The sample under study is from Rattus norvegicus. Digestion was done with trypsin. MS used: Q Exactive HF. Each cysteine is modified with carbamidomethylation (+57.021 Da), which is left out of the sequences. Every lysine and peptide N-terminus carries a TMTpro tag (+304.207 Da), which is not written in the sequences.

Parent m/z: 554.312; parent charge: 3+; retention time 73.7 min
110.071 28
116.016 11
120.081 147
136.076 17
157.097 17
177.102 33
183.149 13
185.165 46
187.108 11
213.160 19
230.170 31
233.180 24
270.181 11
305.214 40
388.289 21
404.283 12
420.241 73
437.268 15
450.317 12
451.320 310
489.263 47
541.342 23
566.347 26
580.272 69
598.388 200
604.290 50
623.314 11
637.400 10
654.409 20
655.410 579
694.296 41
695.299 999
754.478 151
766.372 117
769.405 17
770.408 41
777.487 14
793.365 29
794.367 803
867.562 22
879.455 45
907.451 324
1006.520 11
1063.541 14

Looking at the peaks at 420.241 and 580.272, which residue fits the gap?
The separation is 160.031, consistent with cysteine (C) with carbamidomethylation at residue mass 160.031.

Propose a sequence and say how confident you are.
DCDVLVGFK
Confidence in the match: very high, 99%

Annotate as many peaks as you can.
| m/z | ion |
|---|---|
| 451.320 | y(1) |
| 598.388 | y(2) |
| 655.410 | y(3) |
| 754.478 | y(4) |
| 867.562 | y(5) |
| 420.241 | b(1) |
| 580.272 | b(2) |
| 695.299 | b(3) |
| 794.367 | b(4) |
| 907.451 | b(5) |
| 1006.520 | b(6) |
| 1063.541 | b(7) |
| 637.400 | y(3)-H2O |
| 766.372 | a(4) |
| 879.455 | a(5) |
| 157.097 | VG internal |
| 185.165 | VL-CO internal |
| 213.160 | VL internal |
| 270.181 | LVG internal |
| 120.081 | imm F |
| 305.214 | whole tag |

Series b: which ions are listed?
b1, b2, b3, b4, b5, b6 and b7.